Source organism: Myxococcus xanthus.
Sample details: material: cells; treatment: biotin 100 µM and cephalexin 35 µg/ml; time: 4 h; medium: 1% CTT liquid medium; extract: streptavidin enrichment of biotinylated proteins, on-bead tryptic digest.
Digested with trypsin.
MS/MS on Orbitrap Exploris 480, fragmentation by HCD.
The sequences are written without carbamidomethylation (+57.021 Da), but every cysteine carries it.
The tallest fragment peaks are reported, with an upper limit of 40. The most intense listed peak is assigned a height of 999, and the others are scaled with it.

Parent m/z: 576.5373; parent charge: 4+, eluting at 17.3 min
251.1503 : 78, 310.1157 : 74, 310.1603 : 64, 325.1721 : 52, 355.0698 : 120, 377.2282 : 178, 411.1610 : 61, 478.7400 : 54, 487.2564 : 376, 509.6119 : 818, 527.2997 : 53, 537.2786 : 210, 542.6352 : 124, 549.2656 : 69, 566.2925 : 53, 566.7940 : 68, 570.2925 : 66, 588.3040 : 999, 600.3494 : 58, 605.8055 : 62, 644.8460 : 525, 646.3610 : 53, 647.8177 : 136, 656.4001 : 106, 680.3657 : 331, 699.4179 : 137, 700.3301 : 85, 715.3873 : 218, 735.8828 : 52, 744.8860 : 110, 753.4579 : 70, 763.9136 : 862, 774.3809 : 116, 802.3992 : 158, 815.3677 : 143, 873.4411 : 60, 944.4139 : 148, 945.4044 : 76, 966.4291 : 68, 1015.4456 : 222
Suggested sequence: LHTNAYDEAITTPTEESVRR (90%)
Modified residues: none
Intensity explained: 48%
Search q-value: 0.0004
From protein: Fused isobutyryl-CoA mutase (icmF, A0A7Y4MQV6)
Protein positions: 960-979
Organism: Myxococcus xanthus
Observed mass: 2302.120 Da
Cleavage: one end was not made by the enzyme
Stretches of unproven order: L1-H2, T3-A5, P13-E15, E16-R20
Identified fragments:
y10^2+ 588.30
y11^2+ 644.85
y8^2+ 487.26
y12^2+ 680.37
b9 1015.45
b5 537.28
y14^2+ 802.40
b8 944.41
b7 815.37
y13^2+ 744.89
b2 251.15
y8-NH3^2+ 478.74
y5 646.36
y8^3+ 325.17
y13-H2O^2+ 735.88